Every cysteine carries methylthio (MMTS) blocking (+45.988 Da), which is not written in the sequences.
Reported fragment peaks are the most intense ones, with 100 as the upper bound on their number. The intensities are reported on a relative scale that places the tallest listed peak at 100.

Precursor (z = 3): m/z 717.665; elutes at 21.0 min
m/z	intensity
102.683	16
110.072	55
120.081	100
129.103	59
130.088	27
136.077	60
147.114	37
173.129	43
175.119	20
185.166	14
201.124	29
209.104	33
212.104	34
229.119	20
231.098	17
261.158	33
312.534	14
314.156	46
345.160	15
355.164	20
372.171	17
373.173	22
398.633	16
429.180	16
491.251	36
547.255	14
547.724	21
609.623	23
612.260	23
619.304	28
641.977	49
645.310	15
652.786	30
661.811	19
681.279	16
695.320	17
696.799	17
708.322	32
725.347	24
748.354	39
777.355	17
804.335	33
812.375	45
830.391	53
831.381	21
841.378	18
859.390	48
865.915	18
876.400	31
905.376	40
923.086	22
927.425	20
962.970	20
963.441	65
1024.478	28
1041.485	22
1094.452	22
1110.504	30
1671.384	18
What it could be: {"EENKELSPNFSQEQTENK": "almost certain, 99%"}
Theoretical neutral mass: 2149.9764 Da | Backbone bonds with an ion: 10 of 17 | From protein: ULP1-interacting protein 4 (UIP4, Q08926) | Position in protein: 179-196 | Protein's organism: Saccharomyces cerevisiae | Measured neutral mass: 2149.973 Da
Annotation:
- imm(F), 120.081
- y1-H2O, 129.103
- y1-NH3, 130.088
- y1, 147.114
- internal LS-CO, 173.129
- internal LS, 201.124
- internal PN, 212.104
- a2, 231.098
- y2, 261.158
- y3-NH3, 373.173
- y4, 491.251
- b5-H2O, 612.260
- y5, 619.304
- y11-NH3²⁺, 652.786
- b6-H2O, 725.347
- y6, 748.354
- b7-H2O, 812.375
- b7, 830.391
- y7-NH3, 859.390
- y7, 876.400
- b8, 927.425
- y8, 963.441
- b9-NH3, 1024.478
- b9, 1041.485
- y9, 1110.504

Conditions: The sample derives from Saccharomyces cerevisiae. Recorded for this sample: material: mitochondria; method: Orbitrap Exploris 480, DDA positive mode. Cleavage enzyme: trypsin.